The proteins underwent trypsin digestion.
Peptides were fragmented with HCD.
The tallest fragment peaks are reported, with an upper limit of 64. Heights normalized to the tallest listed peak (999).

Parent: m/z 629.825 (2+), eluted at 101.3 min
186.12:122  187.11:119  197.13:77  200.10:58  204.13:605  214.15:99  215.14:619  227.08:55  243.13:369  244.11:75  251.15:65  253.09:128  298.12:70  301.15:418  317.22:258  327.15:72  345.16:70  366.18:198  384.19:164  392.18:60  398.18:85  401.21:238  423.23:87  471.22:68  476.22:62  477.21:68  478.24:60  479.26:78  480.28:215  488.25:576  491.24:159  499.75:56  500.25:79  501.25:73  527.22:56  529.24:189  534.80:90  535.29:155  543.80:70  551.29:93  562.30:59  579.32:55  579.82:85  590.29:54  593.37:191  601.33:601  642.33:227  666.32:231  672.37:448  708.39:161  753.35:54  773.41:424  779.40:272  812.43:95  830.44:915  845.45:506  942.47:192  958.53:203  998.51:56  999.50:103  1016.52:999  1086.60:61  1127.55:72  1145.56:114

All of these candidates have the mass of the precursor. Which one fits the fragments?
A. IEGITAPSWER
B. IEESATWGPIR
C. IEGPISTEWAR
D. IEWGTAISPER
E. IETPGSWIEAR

The answer is IEWGTAISPER, option D. The matched b and y ions number 3 for A, 3 for B, 3 for C, 9 for D and 3 for E.

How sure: 0.99
Ions assigned:
215.14	a2
243.13	b2
244.11	internal-WG
327.15	internal-WGT-H2O
345.16	internal-WGT
384.19	y3-NH3
401.21	y3
471.22	y4-NH3
488.25	y4
499.75	y9-H2O^2
500.25	y9-NH3^2
601.33	y5
672.37	y6
773.41	y7
812.43	y8-H2O
830.44	y8
998.51	y9-H2O
1016.52	y9
1127.55	y10-H2O
1145.56	y10